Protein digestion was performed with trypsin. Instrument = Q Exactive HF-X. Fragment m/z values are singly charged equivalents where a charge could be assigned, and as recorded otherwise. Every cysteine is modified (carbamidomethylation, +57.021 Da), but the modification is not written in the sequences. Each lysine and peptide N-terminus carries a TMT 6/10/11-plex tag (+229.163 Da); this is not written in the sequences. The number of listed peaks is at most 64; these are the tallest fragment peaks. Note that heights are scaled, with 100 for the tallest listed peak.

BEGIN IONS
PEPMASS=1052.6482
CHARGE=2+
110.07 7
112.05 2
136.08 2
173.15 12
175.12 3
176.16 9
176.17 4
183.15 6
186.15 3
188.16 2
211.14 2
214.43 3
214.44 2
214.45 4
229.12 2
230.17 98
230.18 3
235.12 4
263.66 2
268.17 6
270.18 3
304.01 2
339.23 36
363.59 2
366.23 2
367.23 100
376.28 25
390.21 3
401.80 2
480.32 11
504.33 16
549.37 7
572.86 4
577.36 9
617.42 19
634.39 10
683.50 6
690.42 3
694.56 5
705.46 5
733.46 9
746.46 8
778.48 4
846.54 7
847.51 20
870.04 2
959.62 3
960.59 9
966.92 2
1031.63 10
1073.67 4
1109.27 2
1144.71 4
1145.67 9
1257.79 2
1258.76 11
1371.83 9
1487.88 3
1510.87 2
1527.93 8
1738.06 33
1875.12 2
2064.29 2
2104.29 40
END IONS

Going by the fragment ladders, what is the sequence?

Precursor neutral mass is 2103.282 Da (m/z 1052.6482, charge state 2+).

In the y series, reading runs from the C-terminus and begins at water plus a proton (19.018):
y1 376.28: +357.26 = K(+229.16)
y2 504.33: +128.05 = Q
y3 617.42: +113.09 = L/I
y4 746.46: +129.04 = E
y5 847.51: +101.05 = T
y6 960.59: +113.08 = L/I
y7 1031.63: +71.04 = A
y8 1145.67: +114.04 = N
y9 1258.76: +113.09 = L/I
y10 1371.83: +113.07 = L/I
y? 1527.93: +156.10 = a gap consistent with R, or G + V
y? 1738.06: +210.13 = a gap consistent with L/I + P
Beyond the last y ion, up to the whole peptide (MH+): 366.23 = H with the terminal +229.16

Reading the b ions from the N-terminus, with a proton (1.007) as the start:
b1 367.23: +366.22 = H with the terminal +229.16
b3 577.36: +210.13 = a gap consistent with L/I + P
b4 634.39: +57.03 = G
b5 733.46: +99.07 = V
b6 846.54: +113.08 = L/I
b7 959.62: +113.08 = L/I
b8 1073.67: +114.05 = N
b9 1144.71: +71.04 = A
b10 1257.79: +113.08 = L/I
b12 1487.88: +230.09 = a gap consistent with E + T, or M + V
The gap from the last b ion to the whole peptide (MH+, less water) is 598.40, which corresponds to a gap (residues unknown)

From these steps alone: H[210.13 Da]GVLLNALTELQK. L is written for L/I.

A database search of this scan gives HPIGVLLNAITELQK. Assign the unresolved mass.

210.13 Da is PI, whose residues add up to 210.137.
Its calculated mass is 2103.282 Da, and the precursor gives 2103.282.

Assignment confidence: 99%
Identified fragments:
ion	m/z
b1	367.23
intact tag	230.17
parent	2104.29
a1	339.23
y14	1738.06
y1	376.28
y5	847.51
y3	617.42
y2	504.33
y9	1258.76
b7^2+	480.32
y7	1031.63
b4	634.39
y6	960.59
y8	1145.67
b3	577.36
b5	733.46
y10	1371.83
y4	746.46
y12	1527.93
a3	549.37
H immonium	110.07
b6	846.54
int PI-CO	183.15
int PIG	268.17
a5	705.46
b9^2+	572.86
b9	1144.71
b8	1073.67
b7	959.62
int IGV	270.18
b12	1487.88
int PI	211.14
b10	1257.79